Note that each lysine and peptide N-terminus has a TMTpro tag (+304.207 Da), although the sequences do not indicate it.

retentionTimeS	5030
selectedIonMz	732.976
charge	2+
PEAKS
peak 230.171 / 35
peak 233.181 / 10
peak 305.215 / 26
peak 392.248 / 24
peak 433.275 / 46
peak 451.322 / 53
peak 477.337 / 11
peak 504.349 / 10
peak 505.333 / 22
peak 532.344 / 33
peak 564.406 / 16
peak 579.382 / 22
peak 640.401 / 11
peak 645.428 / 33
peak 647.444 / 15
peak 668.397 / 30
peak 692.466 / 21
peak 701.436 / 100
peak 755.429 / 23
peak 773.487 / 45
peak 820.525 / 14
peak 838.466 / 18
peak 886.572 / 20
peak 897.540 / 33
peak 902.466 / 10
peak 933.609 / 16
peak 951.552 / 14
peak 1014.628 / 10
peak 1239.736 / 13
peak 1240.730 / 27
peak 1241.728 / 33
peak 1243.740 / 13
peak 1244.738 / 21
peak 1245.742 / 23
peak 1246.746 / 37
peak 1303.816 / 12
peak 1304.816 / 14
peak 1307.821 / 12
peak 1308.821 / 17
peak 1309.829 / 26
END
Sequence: QVLQIQK
Match confidence: almost certain
Modified residues: only the fixed ones
Elemental formula: C54[13C]14H119N13[15N]4O17
Intensity explained: 36%
Backbone bonds with an ion: 6 of 6
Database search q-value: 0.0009
Order not shown by the fragments: none
Fragment assignments: tag ion at 305.215; b1 at 433.275; y1 at 451.322; a2 at 504.349; b2 at 532.344; y2 at 579.382; b3 at 645.428; y3 at 692.466; b4 at 773.487; y4 at 820.525; b5 at 886.572; y5 at 933.609; b6 at 1014.628

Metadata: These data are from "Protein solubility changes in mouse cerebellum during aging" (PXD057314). The sample was sourced from Mus musculus. Conditions of this sample: run type: fraction series; material: cerebellum; fraction: 20. The digesting enzyme was trypsin. Fragment spectra were generated by HCD and measured on Orbitrap Exploris 480.